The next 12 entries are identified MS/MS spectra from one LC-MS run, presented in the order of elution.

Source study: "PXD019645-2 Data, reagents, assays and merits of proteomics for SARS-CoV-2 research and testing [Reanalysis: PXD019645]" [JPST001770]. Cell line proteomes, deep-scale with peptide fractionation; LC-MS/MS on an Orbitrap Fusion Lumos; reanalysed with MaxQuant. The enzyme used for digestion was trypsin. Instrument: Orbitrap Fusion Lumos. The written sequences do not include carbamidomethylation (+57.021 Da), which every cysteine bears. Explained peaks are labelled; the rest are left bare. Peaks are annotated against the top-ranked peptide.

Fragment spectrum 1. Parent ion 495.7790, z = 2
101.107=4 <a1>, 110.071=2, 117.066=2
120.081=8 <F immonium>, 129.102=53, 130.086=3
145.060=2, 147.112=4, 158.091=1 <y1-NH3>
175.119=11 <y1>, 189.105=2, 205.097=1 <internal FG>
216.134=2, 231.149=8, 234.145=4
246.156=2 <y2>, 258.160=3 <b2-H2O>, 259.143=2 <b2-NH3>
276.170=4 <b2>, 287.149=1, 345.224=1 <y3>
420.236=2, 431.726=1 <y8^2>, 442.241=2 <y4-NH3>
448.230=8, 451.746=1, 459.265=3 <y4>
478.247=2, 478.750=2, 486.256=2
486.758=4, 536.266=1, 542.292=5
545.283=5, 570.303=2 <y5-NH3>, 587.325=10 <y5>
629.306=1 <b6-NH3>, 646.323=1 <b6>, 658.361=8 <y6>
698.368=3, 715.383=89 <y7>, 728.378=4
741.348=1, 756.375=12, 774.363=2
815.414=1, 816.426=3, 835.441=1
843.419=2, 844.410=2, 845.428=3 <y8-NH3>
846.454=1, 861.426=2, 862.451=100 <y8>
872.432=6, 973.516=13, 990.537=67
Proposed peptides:
* KFGAQNVAR (secure)
Precursor mass error: +2.8 ppm; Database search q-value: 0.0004; Observed mass: 989.543 Da
Probably co-isolated: SGFRPPNSK [z=2] - b2 145.060, y1 147.112, y2 234.145, b4 448.230, y5 542.292, b5 545.283, b7 756.375

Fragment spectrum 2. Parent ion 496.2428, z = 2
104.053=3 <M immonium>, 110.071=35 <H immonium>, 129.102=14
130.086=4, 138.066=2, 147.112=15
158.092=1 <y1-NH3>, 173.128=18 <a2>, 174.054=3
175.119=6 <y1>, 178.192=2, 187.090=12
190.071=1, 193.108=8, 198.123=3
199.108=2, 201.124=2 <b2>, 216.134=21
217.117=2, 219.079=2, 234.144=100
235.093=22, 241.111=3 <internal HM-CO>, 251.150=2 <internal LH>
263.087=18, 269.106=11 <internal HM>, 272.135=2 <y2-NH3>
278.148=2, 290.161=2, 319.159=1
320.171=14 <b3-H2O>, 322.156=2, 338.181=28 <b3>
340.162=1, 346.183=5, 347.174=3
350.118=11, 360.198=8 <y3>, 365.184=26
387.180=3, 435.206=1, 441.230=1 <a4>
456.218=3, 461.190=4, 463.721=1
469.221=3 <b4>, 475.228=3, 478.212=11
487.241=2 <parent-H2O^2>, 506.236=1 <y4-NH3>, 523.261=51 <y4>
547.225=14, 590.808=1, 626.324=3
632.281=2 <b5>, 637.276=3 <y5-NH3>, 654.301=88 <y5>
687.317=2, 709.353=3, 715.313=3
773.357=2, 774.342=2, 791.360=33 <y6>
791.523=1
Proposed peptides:
* SLHMYANR (secure)
Precursor mass error: +0.5 ppm; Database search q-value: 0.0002; Observed mass: 990.471 Da

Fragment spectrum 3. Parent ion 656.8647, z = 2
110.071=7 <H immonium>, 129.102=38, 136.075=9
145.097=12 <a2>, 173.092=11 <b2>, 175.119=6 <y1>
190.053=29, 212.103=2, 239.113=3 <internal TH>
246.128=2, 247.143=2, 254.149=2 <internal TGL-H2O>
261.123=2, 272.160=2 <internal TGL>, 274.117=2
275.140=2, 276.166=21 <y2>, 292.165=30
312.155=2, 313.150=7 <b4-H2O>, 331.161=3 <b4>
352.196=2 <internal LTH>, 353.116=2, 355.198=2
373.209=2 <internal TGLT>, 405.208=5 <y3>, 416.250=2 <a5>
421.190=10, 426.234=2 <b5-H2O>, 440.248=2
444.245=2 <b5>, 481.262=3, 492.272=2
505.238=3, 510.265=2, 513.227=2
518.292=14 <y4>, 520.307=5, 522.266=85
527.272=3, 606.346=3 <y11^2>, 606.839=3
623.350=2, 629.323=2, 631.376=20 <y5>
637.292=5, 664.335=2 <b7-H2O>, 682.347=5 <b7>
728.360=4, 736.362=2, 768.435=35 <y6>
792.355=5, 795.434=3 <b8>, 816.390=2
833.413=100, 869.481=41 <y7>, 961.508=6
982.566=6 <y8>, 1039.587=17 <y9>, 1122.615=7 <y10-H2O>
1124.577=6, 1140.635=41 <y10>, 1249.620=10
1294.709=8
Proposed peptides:
* TATGLTHIIETR (secure)
Precursor mass error: +0.1 ppm; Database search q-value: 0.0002; Observed mass: 1311.715 Da

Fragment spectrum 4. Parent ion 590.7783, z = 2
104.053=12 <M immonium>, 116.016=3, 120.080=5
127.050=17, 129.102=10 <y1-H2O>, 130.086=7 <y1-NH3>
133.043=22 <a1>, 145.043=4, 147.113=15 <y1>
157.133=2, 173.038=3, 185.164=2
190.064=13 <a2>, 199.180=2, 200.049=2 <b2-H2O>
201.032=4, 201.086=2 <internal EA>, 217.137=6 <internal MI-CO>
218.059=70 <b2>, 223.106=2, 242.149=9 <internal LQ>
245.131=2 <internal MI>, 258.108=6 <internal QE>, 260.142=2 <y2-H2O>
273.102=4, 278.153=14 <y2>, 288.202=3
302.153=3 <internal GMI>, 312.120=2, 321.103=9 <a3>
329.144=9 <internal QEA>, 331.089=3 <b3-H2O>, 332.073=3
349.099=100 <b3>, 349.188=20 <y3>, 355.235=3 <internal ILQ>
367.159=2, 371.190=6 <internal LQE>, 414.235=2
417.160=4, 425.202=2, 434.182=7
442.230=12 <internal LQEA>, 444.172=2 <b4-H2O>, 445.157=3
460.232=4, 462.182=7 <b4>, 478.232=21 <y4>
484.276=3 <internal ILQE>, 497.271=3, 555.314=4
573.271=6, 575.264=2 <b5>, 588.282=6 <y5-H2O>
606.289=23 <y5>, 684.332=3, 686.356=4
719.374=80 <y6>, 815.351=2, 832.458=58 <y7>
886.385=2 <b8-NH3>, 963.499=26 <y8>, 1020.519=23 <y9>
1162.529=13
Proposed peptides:
* CGMILQEAMK (secure)
Precursor mass error: -2.5 ppm; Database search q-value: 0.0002; Observed mass: 1179.542 Da

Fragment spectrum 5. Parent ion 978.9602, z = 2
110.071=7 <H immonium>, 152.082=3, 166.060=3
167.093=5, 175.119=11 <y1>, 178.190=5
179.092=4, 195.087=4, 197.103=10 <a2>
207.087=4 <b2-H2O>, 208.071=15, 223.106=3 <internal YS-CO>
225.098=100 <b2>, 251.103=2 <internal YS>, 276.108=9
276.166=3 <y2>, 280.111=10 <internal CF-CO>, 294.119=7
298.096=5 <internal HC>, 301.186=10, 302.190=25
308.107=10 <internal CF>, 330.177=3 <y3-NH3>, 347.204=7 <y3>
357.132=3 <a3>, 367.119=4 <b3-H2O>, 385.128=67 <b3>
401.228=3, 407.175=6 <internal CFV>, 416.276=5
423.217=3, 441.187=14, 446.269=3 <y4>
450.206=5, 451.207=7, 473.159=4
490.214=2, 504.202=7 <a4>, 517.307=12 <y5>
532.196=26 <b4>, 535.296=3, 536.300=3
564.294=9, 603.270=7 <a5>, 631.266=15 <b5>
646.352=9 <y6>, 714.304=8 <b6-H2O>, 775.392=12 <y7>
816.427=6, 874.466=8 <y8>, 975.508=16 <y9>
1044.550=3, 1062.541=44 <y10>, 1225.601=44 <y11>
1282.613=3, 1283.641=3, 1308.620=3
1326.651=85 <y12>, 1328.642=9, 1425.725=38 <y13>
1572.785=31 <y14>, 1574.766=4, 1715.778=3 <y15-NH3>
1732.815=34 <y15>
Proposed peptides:
* SHCFVTYSTVEEAVATR (secure)
Precursor mass error: +0.6 ppm; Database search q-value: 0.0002; Observed mass: 1955.906 Da

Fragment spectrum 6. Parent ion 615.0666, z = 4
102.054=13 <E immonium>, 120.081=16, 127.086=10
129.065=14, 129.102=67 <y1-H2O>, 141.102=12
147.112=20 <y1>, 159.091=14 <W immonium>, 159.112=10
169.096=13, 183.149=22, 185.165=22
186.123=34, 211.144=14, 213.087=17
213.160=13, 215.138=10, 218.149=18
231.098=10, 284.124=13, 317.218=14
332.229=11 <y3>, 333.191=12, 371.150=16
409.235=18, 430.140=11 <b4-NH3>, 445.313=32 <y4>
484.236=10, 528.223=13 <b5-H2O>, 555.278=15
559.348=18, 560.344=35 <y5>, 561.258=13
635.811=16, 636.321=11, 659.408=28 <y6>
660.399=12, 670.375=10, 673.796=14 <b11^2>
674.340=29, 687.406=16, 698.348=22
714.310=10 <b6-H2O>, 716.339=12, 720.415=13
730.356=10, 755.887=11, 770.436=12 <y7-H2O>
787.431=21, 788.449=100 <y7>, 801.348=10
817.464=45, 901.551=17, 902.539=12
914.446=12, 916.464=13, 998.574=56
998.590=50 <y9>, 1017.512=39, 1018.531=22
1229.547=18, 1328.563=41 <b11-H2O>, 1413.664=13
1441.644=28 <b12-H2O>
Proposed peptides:
* QCTGVWNQKDELPIEVDLGKK (probable)
Precursor mass error: +0.1 ppm; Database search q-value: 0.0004; Observed mass: 2456.237 Da

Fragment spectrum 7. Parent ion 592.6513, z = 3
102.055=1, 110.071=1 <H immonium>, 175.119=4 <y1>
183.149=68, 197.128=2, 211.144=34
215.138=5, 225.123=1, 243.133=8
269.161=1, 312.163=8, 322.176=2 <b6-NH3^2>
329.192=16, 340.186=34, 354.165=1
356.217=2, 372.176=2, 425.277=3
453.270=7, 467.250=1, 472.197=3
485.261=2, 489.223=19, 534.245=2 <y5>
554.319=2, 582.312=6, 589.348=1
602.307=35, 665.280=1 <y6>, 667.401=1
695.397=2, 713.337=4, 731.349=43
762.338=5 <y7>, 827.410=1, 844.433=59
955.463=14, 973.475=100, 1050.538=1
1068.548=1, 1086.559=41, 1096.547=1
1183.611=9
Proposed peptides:
* LAPLHQLLQPMAGCAR (probable)
Precursor mass error: -0.8 ppm; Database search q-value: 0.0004; Observed mass: 1774.932 Da

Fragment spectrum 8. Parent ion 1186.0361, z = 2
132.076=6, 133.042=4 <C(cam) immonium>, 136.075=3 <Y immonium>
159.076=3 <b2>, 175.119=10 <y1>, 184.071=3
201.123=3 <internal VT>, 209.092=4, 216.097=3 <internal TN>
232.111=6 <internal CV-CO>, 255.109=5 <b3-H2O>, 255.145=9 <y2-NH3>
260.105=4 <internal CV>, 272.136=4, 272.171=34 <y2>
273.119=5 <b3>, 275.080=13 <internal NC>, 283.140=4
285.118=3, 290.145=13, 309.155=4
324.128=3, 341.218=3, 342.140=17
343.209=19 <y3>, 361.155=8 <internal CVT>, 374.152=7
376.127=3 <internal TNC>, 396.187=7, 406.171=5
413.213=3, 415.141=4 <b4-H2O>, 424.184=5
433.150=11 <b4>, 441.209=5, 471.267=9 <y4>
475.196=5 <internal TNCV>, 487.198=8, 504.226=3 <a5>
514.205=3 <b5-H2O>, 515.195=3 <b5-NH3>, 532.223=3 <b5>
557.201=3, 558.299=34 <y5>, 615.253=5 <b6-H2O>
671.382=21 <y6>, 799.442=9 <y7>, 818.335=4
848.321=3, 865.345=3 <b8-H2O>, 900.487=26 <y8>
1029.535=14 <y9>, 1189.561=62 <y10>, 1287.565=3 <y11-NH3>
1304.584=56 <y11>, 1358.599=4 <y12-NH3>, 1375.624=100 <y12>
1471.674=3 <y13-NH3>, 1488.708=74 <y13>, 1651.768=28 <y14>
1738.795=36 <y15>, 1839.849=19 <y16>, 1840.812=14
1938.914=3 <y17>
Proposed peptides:
* GTNCVTSYLADCETQLSQAPR (secure)
Precursor mass error: -0.2 ppm; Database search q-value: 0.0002; Observed mass: 2370.058 Da

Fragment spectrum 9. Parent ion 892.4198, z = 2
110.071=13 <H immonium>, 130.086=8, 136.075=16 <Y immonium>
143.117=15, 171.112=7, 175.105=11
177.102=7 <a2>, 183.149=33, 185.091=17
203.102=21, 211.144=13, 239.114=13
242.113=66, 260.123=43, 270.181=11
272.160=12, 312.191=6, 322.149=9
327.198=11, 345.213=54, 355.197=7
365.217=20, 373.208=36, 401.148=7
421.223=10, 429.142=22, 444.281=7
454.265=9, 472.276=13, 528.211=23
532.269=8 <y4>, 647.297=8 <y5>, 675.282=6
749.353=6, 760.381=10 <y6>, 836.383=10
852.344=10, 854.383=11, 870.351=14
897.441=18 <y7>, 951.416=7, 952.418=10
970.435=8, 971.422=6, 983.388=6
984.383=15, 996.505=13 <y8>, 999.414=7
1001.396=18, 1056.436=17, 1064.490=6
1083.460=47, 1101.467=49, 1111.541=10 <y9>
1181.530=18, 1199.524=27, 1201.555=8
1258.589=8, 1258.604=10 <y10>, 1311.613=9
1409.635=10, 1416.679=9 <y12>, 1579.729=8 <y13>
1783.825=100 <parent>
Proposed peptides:
* GFYGTFDVHLDLEDR (probable)
Precursor mass error: +2.1 ppm; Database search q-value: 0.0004; Observed mass: 1782.825 Da

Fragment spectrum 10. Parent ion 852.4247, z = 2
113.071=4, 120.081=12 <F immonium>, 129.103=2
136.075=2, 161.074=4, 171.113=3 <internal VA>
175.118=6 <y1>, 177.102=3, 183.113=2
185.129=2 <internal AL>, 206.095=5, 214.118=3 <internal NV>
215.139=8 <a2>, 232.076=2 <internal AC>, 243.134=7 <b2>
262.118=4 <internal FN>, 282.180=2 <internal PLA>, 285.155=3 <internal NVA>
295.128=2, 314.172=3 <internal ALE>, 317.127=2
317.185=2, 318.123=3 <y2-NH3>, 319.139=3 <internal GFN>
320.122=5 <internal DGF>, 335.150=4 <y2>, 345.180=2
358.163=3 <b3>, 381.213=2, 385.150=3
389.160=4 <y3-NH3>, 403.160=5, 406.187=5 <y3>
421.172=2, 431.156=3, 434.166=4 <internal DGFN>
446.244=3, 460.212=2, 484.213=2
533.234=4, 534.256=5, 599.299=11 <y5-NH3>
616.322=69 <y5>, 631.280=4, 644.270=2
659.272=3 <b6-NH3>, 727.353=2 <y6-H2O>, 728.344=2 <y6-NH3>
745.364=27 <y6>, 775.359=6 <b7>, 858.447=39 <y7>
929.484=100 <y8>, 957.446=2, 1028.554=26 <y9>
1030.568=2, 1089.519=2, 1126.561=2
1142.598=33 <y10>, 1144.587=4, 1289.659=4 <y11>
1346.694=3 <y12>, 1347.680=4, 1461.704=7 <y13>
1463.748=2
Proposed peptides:
* LEDGFNVALEPLACR (secure)
Precursor mass error: -0.0 ppm; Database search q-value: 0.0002; Observed mass: 1702.835 Da

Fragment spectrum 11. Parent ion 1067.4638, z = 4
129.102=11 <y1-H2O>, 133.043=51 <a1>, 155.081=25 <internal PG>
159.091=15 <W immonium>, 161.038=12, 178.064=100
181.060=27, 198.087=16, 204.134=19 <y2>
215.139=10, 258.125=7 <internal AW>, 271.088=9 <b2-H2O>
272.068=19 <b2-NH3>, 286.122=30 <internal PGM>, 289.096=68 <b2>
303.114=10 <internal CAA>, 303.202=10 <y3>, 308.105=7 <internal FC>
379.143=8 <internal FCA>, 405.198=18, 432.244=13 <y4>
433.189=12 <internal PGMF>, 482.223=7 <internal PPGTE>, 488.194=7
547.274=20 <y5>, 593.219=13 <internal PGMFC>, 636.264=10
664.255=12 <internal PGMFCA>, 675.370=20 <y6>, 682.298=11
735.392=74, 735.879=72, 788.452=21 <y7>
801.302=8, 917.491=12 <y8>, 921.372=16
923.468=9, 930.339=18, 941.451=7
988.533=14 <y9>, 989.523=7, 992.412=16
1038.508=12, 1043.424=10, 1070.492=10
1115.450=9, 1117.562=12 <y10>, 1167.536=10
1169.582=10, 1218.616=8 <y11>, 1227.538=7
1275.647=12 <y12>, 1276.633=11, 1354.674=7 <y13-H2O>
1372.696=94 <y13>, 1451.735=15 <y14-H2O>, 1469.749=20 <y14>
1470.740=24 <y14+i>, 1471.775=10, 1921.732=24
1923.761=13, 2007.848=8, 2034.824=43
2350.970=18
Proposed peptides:
* CQPGMFCAAWALECTHCELLSDCPPGTEAELKDEVGK (probable)
Precursor mass error: -0.8 ppm; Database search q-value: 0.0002; Observed mass: 4265.826 Da

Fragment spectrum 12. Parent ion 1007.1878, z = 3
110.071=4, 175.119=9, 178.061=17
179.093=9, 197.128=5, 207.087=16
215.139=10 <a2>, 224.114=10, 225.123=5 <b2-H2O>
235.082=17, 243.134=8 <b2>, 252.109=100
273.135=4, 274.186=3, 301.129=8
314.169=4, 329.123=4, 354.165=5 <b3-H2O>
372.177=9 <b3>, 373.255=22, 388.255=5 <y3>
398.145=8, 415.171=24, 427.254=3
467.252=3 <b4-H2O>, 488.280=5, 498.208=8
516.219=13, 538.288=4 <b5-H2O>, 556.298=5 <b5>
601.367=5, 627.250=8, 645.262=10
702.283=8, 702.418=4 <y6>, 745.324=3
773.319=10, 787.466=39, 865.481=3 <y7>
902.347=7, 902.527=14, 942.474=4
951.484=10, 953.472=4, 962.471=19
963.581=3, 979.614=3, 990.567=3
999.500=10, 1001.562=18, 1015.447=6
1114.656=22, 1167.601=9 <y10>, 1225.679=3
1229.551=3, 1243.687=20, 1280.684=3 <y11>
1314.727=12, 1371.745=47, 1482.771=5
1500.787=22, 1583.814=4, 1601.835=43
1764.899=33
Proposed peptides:
* ELEIALVDQGDADKEIISNTYSQVLQK (probable)
Precursor mass error: +0.6 ppm; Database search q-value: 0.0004; Observed mass: 3018.542 Da